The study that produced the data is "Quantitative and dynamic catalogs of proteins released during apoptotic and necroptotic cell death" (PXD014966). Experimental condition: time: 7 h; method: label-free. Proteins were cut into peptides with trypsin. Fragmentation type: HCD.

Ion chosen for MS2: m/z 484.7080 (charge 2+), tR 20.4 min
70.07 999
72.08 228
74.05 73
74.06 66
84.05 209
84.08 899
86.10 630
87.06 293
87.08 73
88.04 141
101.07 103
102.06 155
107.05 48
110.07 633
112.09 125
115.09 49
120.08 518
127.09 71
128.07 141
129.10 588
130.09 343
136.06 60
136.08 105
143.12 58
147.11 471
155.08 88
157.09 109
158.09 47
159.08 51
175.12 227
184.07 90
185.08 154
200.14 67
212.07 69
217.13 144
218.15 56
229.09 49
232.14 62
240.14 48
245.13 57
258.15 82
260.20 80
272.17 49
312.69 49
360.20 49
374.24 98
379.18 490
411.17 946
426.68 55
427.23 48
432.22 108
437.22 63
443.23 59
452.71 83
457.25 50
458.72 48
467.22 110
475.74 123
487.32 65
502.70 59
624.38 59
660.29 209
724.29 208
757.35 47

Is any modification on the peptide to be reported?
Yes - carbamidomethylation on C4 and oxidation on M5.

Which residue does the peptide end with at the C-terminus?
It is arginine (R).

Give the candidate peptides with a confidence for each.
FPGC(+57.02)M(+15.99)QGR
Assignment confidence: 0.99
Next best: none close

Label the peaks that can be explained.
70.07	P immonium
84.05	Q-NH3 immonium
101.07	Q immonium
112.09	R-NH3 immonium
120.08	F immonium
158.09	y1-NH3+
175.12	y1+
217.13	a2+
232.14	y2+
245.13	b2+
360.20	y3+
379.18	y7-CH4SO++
411.17	y7++
452.71	precursor-CH4SO++
660.29	y6-CH4SO+
724.29	y6+
757.35	y7-CH4SO+

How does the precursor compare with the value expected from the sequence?
The calculated value is m/z 484.7075, and the resulting error is +1.1 ppm.

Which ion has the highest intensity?
What appears at m/z 70.07 is P immonium, namely the immonium ion of proline.

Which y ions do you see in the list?
y1, y2, y3, y6 and y7.

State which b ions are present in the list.
b2.